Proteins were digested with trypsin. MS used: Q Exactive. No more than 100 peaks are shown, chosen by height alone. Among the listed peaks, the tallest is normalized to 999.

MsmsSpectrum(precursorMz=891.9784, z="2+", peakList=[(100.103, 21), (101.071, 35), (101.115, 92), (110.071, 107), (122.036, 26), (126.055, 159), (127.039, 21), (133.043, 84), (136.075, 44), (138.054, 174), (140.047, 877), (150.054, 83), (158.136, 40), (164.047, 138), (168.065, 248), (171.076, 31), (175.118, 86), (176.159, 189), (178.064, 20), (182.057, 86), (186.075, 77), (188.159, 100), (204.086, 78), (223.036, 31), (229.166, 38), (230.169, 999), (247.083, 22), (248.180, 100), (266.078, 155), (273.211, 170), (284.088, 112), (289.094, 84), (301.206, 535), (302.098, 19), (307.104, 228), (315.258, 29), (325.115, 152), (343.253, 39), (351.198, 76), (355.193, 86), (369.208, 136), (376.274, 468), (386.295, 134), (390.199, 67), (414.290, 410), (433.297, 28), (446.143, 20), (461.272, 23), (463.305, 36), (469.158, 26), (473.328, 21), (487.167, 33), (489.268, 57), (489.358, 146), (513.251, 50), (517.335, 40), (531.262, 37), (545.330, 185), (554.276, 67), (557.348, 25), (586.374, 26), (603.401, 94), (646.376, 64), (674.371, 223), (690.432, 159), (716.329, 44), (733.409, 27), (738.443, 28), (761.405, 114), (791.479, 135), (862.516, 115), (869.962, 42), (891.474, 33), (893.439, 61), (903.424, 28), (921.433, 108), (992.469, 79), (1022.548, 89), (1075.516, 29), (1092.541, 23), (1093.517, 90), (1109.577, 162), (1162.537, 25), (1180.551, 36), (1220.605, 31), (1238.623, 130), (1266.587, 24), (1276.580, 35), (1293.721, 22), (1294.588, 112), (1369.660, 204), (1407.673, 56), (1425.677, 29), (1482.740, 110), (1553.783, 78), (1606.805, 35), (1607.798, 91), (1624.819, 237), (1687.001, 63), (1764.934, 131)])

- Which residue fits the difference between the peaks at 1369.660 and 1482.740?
  The peaks are 113.080 apart, matching leucine or isoleucine (L/I) with residue mass 113.084.

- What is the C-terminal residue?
  K = lysine.

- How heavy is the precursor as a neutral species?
  By the relation M = (m/z − 1.00728) × 2, M is 1781.942 Da.

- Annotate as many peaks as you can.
  376.274 is y1 +K(tmt) | 489.358 is y2 +L | 603.401 is y3 +N | 690.432 is y4 +S | 791.479 is y5 +T | 862.516 is y6 +A | 1022.548 is y7 +C(cam) | 1109.577 is y8 +S | 1238.623 is y9 +E | 1369.660 is y10 +M | 1482.740 is y11 +I | 301.206 is b1 +(tmt)-A | 414.290 is b2 +I | 545.330 is b3 +M | 674.371 is b4 +E | 761.405 is b5 +S | 921.433 is b6 +C(cam) | 992.469 is b7 +A | 1093.517 is b8 +T | 1180.551 is b9 +S | 1294.588 is b10 +N | 1407.673 is b11 +L | 586.374 is y3-NH3 | 1220.605 is y9-H2O | 903.424 is b6-H2O | 1075.516 is b8-H2O | 1162.537 is b9-H2O | 1276.580 is b10-H2O | 273.211 is a1 | 386.295 is a2 | 517.335 is a3 | 646.376 is a4 | 733.409 is a5 | 893.439 is a6 | 133.043 is C(cam) immonium | 230.169 is intact tag

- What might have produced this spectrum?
  (tmt)-AIMESC(cam)ATSNLK(tmt) - 99%

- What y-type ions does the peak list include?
  y1, y2, y3, y4, y5, y6, y7, y8, y9, y10 and y11.